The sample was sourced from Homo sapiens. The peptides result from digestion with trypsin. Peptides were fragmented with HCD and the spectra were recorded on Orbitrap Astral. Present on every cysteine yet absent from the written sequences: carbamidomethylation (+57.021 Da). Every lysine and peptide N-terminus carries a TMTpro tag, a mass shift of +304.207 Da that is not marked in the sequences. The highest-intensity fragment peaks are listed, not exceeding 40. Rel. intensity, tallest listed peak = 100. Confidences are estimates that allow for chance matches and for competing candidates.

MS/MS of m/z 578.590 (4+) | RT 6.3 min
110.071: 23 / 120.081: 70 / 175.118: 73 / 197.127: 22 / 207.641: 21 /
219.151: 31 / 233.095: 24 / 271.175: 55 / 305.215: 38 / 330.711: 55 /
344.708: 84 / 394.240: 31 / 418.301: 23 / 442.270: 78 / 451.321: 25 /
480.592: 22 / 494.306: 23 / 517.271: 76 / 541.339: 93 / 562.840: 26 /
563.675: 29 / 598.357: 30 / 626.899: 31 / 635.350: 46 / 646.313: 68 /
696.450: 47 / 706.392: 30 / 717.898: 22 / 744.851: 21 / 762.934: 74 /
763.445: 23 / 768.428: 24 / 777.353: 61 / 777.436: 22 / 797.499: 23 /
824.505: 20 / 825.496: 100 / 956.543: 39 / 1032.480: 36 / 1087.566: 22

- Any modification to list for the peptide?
  No, nothing to report.

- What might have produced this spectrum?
  HVFVLSEAGKPIYSR
Confidence: 99%

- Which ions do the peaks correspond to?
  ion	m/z
H immonium	110.071
F immonium	120.081
y1	175.118
b2^2+	271.175
intact tag	305.215
b3^2+	344.708
b4^2+	394.240
b1	442.270
b6^2+	494.306
b2	541.339
y7^2+	562.840
y8^2+	598.357
y5	635.350
y10^2+	706.392
y11^2+	762.934

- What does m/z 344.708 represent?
  m/z 344.708 = b3^2+; the first 3 residues (HVF), charge 2+.